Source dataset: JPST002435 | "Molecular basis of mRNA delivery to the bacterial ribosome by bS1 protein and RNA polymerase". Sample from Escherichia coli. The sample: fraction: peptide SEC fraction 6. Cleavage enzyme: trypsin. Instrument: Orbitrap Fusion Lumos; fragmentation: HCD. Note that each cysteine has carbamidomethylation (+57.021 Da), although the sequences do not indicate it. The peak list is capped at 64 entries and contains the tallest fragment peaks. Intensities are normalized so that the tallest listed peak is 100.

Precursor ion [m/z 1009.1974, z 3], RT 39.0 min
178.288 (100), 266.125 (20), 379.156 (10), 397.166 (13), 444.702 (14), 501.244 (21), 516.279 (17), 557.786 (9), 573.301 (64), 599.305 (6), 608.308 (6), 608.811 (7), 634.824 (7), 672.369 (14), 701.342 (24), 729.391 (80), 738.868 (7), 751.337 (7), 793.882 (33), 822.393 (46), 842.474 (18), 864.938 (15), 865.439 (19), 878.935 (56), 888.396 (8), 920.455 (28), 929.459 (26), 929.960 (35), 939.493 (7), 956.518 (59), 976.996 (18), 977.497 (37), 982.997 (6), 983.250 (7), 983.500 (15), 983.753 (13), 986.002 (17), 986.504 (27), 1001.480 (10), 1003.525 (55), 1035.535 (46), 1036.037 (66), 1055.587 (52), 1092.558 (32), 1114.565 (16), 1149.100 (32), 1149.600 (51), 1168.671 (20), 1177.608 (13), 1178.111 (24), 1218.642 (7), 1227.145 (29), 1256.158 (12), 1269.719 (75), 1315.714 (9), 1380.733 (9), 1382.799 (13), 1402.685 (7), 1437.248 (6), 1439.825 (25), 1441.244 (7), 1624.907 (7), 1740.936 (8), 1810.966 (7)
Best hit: HQMPAWHLITADGQGITLVNIGVGPSNAK
Est. probability: 0.99
Modifications: none
Molecular formula: C134H213N39O39S
Error: +3.3 ppm
Share of listed intensity explained: 85%
Backbone bonds with an ion: 19 of 28
What each peak is:
y5	516.279
y6	573.301
y7	672.369
y8	729.391
y9	842.474
y10	956.518
y11	1055.587
y12	1168.671
y13	1269.719
y14	1382.799
y15	1439.825
y17	1624.907
y19	1810.966
y27²⁺	1380.733
b2	266.125
b3	397.166
b6	751.337
b7	888.396
b7²⁺	444.702
b8	1001.480
b8²⁺	501.244
b9	1114.565
b9²⁺	557.786
b10²⁺	608.308
b12²⁺	701.342
b14²⁺	793.882
b15²⁺	822.393
b16²⁺	878.935
b17²⁺	929.459
b18²⁺	986.002
b19²⁺	1035.535
b20²⁺	1092.558
b21²⁺	1149.100
b22²⁺	1177.608
b23²⁺	1227.145
y10-NH3	939.493
b3-H2O	379.156
b10-H2O²⁺	599.305
b11-H2O²⁺	634.824
b17-H2O²⁺	920.455
b18-H2O²⁺	976.996
b18-NH3²⁺	977.497
b23-NH3²⁺	1218.642
parent-NH3³⁺	1003.525
b10²⁺ 13C	608.811
b17²⁺ 13C	929.960
b18²⁺ 13C	986.504
b19²⁺ 13C	1036.037
b21²⁺ 13C	1149.600
b22²⁺ 13C	1178.111